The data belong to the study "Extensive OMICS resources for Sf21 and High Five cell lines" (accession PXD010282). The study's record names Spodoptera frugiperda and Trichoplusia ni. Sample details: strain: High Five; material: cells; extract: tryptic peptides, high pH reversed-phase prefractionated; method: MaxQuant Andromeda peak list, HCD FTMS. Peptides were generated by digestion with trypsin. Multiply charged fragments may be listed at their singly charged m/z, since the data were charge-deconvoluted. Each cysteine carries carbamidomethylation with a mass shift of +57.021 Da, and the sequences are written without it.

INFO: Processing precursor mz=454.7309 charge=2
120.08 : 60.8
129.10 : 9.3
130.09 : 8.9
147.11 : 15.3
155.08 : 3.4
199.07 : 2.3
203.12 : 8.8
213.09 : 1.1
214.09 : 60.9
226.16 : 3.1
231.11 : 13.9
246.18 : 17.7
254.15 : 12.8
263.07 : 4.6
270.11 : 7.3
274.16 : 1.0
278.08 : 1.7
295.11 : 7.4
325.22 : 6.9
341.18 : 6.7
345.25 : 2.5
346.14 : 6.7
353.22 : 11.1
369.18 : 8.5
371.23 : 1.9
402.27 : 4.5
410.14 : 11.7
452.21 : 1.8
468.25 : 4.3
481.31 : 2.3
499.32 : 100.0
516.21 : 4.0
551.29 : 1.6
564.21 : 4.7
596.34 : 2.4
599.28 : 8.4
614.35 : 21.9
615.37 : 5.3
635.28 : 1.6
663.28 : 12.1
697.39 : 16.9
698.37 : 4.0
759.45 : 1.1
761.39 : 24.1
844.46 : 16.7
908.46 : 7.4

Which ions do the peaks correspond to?
147.11: y1+ +K, 246.18: y2+ +V, 345.25: y3+ +V, 402.27: y4+ +G, 499.32: y5+ +P, 614.35: y6+ +D, 761.39: y7+ +M(ox), 295.11: b2+ +FM(ox), 410.14: b3+ +D, 564.21: b5+ +PG, 663.28: b6+ +V, 129.10: y1-H2O+, 130.09: y1-NH3+, 596.34: y6-H2O+, 697.39: y7-CH4SO+, 231.11: b2-CH4SO+, 346.14: b3-CH4SO+, 599.28: b6-CH4SO+, 908.46: precursor+, 155.08: internal PG, 213.09: internal DP, 254.15: internal PGV, 263.07: internal M(ox)D, 270.11: internal DPG, 353.22: internal PGVV, 369.18: internal DPGV, 120.08: F immonium

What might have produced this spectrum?
FM(ox)DPGVVK
Estimated confidence: 99%

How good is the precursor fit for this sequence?
The m/z calculates to 454.7309, so the error is -0.1 ppm.

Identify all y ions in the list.
y1, y2, y3, y4, y5, y6 and y7.